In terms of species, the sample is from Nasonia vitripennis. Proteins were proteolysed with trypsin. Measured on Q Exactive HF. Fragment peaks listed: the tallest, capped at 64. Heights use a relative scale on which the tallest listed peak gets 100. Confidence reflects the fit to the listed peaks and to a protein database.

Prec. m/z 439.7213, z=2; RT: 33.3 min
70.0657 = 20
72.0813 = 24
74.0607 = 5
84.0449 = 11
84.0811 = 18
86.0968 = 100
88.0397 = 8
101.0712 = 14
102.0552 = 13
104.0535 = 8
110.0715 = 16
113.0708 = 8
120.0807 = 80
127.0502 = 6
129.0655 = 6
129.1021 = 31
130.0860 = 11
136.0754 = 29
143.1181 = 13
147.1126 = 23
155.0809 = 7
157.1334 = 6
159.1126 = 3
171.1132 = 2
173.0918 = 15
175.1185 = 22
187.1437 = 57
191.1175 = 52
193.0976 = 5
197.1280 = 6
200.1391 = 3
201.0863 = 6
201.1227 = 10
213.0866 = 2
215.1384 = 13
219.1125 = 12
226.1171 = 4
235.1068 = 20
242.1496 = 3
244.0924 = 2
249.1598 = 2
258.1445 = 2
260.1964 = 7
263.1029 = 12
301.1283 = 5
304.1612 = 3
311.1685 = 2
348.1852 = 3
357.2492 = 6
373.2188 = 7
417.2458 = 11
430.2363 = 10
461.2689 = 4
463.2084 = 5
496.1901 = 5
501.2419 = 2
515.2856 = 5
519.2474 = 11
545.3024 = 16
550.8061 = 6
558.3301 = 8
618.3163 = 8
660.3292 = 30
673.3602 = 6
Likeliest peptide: AFDQLER (very high)
Calculated monoisotopic mass: 877.4294 Da | Error: -1.5 ppm | Matched intensity: 43% | Source protein: 3-dehydrosphinganine reductase (A0A7M7Q502) | Position in protein: 133-139 | Protein's organism: Nasonia vitripennis | Observed mass: 877.428 Da
Peak labels: Imm-E-H2O (84.0449); Imm-L/I (86.0968); Imm-D (88.0397); Imm-Q (101.0712); Imm-E (102.0552); Imm-F (120.0807); y1 (175.1185); a2 (191.1175); b2 (219.1125); y2 (304.1612); y3 (417.2458); y4 (545.3024); y5 (660.3292)